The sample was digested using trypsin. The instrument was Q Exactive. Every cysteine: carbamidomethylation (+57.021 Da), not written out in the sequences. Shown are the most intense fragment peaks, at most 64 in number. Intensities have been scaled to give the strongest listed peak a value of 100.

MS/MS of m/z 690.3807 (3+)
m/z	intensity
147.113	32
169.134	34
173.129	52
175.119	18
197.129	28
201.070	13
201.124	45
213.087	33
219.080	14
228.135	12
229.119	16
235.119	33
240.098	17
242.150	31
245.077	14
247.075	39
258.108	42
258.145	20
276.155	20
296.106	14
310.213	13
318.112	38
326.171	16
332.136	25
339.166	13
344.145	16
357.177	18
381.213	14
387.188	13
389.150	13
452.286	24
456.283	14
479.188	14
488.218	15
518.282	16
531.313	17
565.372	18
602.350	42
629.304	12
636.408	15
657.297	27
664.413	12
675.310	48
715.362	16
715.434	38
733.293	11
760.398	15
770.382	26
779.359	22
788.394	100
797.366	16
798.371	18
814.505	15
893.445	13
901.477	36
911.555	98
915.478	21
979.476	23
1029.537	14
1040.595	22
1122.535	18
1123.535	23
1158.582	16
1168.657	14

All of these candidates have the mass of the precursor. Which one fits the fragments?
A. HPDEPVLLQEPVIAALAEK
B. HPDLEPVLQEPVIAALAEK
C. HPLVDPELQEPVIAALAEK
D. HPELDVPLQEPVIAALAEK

A

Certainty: near certain
Explained peaks:
147.113  y1
169.134  int. PV-CO
197.129  int. PV
213.087  int. PD
235.119  b2
240.098  b4^2
242.150  int. LQ
245.077  int. DE
258.108  int. QE
258.145  y2-H2O
276.155  y2
310.213  int. PVL
326.171  int. EPV
332.136  b3-H2O
452.286  int. PVIAA
456.283  y9^2
479.188  b4
531.313  y5
565.372  int. PVIAAL
602.350  y6
657.297  b6-H2O
675.310  b6
715.434  y7
760.398  a7
770.382  b7-H2O
788.394  b7
814.505  y8
901.477  b8
911.555  y9
1029.537  b9
1040.595  y10
1158.582  b10
1168.657  y11